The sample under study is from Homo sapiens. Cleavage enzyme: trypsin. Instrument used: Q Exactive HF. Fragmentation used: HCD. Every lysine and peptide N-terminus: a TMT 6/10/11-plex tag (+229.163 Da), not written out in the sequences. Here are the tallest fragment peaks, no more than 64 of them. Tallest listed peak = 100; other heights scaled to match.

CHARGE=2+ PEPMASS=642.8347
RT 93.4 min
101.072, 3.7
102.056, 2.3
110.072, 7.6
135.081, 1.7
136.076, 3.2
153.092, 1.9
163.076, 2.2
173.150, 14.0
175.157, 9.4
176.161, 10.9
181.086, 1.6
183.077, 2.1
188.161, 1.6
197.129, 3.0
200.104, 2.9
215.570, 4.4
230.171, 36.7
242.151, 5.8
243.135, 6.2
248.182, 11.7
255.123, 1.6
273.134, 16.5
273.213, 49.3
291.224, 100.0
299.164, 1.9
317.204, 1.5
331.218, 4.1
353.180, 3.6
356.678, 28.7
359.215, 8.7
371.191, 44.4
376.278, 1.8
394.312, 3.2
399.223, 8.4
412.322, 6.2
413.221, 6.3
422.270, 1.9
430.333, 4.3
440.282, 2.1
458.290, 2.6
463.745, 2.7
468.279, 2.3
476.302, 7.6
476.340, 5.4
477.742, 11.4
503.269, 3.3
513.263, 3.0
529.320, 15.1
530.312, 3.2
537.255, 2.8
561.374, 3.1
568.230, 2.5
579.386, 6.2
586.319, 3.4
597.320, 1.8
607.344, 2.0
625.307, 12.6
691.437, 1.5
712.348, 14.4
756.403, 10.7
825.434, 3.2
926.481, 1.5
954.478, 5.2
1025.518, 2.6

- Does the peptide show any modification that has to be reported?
  No modifications to list.

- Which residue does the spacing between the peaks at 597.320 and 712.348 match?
  That is a gap of 115.028, so it matches aspartate (D) (residue mass 115.027).

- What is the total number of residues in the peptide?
  It has 9 residues.

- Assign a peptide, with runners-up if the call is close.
  1. THEDIEAQI 90%

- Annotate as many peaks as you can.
  101.072 -> Imm-Q, 102.056 -> Imm-E, 110.072 -> Imm-H, 230.171 -> intact tag, 242.151 -> y2-H2O, 243.135 -> y2-NH3, 331.218 -> b1, 356.678 -> b4(2+), 413.221 -> b5(2+), 440.282 -> a2, 468.279 -> b2, 477.742 -> b6(2+), 513.263 -> b7(2+), 597.320 -> b3, 712.348 -> b4, 825.434 -> b5, 926.481 -> a6, 954.478 -> b6, 1025.518 -> b7

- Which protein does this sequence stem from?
  Splicing factor 3B subunit 1 (SF3B1, O75533), residues 7 to 15.

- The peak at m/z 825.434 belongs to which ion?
  m/z 825.434 = b5; the first 5 residues (THEDI), charge 1+.